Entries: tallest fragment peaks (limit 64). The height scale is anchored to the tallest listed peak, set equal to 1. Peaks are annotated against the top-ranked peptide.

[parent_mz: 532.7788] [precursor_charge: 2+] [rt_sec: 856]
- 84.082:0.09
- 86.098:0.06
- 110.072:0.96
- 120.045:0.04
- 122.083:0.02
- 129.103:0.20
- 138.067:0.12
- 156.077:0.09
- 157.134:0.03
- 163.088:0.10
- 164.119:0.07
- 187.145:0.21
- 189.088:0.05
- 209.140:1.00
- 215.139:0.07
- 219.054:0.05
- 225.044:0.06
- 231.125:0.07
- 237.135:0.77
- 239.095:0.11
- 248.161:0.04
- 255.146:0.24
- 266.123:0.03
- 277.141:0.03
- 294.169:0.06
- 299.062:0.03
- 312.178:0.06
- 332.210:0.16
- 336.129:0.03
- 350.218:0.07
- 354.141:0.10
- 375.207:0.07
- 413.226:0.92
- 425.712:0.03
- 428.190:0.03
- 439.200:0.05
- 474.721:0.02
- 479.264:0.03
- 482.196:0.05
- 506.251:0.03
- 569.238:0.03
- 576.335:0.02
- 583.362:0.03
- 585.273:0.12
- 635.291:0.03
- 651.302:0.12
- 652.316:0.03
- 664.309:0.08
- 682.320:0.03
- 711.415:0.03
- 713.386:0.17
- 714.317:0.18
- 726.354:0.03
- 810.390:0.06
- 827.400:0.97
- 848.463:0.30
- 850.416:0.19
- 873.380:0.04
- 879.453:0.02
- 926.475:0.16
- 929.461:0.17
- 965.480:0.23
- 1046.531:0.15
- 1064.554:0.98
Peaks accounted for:
255.146  y2+
583.362  y5+
711.415  y6+
848.463  y7+
354.141  b3+
482.196  b4+
569.238  b5+
682.320  b6+
237.135  y2-H2O+
336.129  b3-H2O+
664.309  b6-H2O+
929.461  b8-H2O+
189.088  a2+
1064.554  precursor+
84.082  imm K-NH3
86.098  imm L/I
110.072  imm H
ID: SEHQSIKHV
Estimated probability: 0.99
Modifications: none
Explained intensity: 38%
Protein match: Centrosomal protein of 152 kDa (CEP152, O94986)
Protein positions: 1426-1434
Species: Homo sapiens
Precursor neutral mass: 1063.543 Da
Stretches of unproven order: S1-E2, H8-V9

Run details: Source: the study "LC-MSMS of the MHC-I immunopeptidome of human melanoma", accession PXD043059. Origin (species): Homo sapiens. Recorded for this sample: extract: MHC class I immunoprecipitated peptides. These peptides were analyzed without prior protease digestion. Source instrument: orbitrap.